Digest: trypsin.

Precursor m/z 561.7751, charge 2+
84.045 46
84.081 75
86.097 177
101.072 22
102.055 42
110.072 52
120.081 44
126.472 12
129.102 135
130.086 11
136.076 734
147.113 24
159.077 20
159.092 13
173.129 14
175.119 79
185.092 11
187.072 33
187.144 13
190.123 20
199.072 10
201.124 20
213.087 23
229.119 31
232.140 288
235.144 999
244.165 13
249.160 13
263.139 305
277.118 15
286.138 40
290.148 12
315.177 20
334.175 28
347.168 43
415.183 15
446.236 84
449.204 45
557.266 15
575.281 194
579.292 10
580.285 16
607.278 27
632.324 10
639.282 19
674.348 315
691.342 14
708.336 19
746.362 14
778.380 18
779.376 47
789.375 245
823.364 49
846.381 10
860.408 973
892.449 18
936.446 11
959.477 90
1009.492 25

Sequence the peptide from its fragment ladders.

Precursor m/z 561.7751, charge 2+, neutral mass 1121.536 Da.

y-ion series, C-terminus onward, starting at 19.018 (water plus a proton):
y1 175.119: +156.101 = R
y2 232.140: +57.021 = G
y3 347.168: +115.028 = D
y4 446.236: +99.068 = V
y5 575.281: +129.045 = E
y6 674.348: +99.067 = V
y7 789.375: +115.027 = D
y8 860.408: +71.033 = A
y9 959.477: +99.069 = V
Remainder from the last y ion to MH+: 163.07 = Y

b series from the N-terminal end, starting value H+ (1.007):
b2 263.139: +262.132 = a gap that could be V + Y
b3 334.175: +71.036 = A
b4 449.204: +115.029 = D

The matched peptide reads YVADVEVDGR and has a calculated mass of 1121.535 Da.

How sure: 99%
Fragment ions:
mz,ion
84.045,Imm-E-H2O
102.055,Imm-E
136.076,Imm-Y
159.077,AD-CO internal
175.119,y1
187.072,AD internal
201.124,VE-CO internal
229.119,VE internal
232.140,y2
235.144,a2
263.139,b2
286.138,VAD internal
334.175,b3
347.168,y3
415.183,ADVE internal
446.236,y4
449.204,b4
557.266,y5-H2O
575.281,y5
674.348,y6
789.375,y7
860.408,y8
959.477,y9